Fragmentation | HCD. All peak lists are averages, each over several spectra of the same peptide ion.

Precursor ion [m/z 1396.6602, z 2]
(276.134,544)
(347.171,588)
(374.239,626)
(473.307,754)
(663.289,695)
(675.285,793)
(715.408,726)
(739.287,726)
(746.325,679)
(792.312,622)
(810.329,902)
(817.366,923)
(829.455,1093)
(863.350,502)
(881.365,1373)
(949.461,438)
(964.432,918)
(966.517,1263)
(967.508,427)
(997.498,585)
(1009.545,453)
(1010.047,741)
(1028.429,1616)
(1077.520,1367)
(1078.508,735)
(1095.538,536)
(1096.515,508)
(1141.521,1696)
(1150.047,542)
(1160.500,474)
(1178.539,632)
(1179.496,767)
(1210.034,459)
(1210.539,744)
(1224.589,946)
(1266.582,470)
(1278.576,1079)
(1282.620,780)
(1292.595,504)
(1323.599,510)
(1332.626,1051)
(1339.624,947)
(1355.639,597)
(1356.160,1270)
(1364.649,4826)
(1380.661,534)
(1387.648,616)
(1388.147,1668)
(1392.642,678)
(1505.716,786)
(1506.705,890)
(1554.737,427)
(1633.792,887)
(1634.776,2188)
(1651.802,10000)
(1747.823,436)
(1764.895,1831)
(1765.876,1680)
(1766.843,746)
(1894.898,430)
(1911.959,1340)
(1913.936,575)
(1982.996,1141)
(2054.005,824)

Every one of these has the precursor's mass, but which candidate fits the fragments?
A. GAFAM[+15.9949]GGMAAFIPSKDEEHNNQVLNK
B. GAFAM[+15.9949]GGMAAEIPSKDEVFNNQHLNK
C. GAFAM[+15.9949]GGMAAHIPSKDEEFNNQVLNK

Candidate A: GAFAM[+15.9949]GGMAAFIPSKDEEHNNQVLNK.

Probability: 0.85
Next best: GAFAMGGM[+15.9949]AAFIPSKDEEHNNQVLNK (0.15)
Marked peaks (best match): {"y3": 374.239, "y4": 473.307, "y6": 715.408, "y7": 829.455, "y8": 966.517, "y9": 1095.538, "y10": 1224.589, "y11": 1339.624, "y13": 1554.737, "y14": 1651.802, "y15": 1764.895, "y16": 1911.959, "y17": 1982.996, "y18": 2054.005, "y21^2": 1150.047, "y24^2": 1332.626, "b3": 276.134, "b4": 347.171, "b8": 739.287, "b9": 810.329, "b10": 881.365, "b11": 1028.429, "b12": 1141.521, "b22^2": 1160.500, "b23^2": 1210.034, "b24^2": 1266.582, "b25^2": 1323.599, "y8-NH3": 949.461, "y9-H2O": 1077.520, "y9-NH3": 1078.508, "y14-H2O": 1633.792, "y14-NH3": 1634.776, "y15-NH3": 1747.823, "y16-NH3": 1894.898, "b8-CH4SO": 675.285, "b9-CH4SO": 746.325, "b9-H2O": 792.312, "b10-CH4SO": 817.366, "b10-H2O": 863.350, "b11-CH4SO": 964.432, "p-CH4SO^2": 1364.649, "p-H2O^2": 1387.648, "p-NH3^2": 1388.147, "y8 isotope": 967.508, "b23^2 isotope": 1210.539, "y15 isotope": 1765.876}